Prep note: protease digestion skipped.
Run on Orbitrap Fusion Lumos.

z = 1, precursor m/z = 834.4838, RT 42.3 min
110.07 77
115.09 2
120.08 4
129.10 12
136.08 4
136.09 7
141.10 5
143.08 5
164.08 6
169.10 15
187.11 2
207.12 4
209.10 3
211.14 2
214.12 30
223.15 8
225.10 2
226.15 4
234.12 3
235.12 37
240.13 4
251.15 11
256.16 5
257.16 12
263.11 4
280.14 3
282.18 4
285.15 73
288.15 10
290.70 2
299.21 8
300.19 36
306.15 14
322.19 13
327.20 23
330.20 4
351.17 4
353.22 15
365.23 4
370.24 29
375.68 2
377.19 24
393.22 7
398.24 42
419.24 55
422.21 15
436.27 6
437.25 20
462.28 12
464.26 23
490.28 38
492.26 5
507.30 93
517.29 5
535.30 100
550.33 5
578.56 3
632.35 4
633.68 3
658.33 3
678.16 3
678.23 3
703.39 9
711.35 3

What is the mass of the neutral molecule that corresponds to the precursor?
833.477 Da [(m/z − 1.00728) × 1].

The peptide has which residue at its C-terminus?
L/I, leucine or isoleucine.

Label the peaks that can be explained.
y3 +PAL = 300.19 | y4 +H = 437.25 | y5 +L = 550.33 | b2 +AA = 143.08 | b3 +A = 214.12 | b4 +A = 285.15 | b5 +L = 398.24 | b6 +H = 535.30 | b7 +P = 632.35 | b8 +A = 703.39 | y3-18 = 282.18 | y4-18 = 419.24 | b6-18 = 517.29 | a2 = 115.09 | a4 = 257.16 | a5 = 370.24 | a6 = 507.30 | int. PA-28 = 141.10 | int. PA = 169.10 | int. HP-28 = 207.12 | int. LH-28 = 223.15 | int. HP = 235.12 | int. LH = 251.15 | int. AAL = 256.16 | int. HPA = 306.15 | int. ALH = 322.19 | int. AAAL = 327.20 | int. AALH = 393.22 | H immonium = 110.07

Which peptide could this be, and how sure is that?
AAAALHPAL
Confidence in the match: firm

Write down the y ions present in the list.
y3, y4 and y5.

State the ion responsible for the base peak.
The annotation at m/z 535.30 is b6, which stands for the first 6 residues (AAAALH), charge 1+.

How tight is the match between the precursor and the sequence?
The calculated m/z is 834.4832, so the error is +0.7 ppm.

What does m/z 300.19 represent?
The ion at m/z 300.19 is y3, corresponding to the last 3 residues (PAL), charge 1+.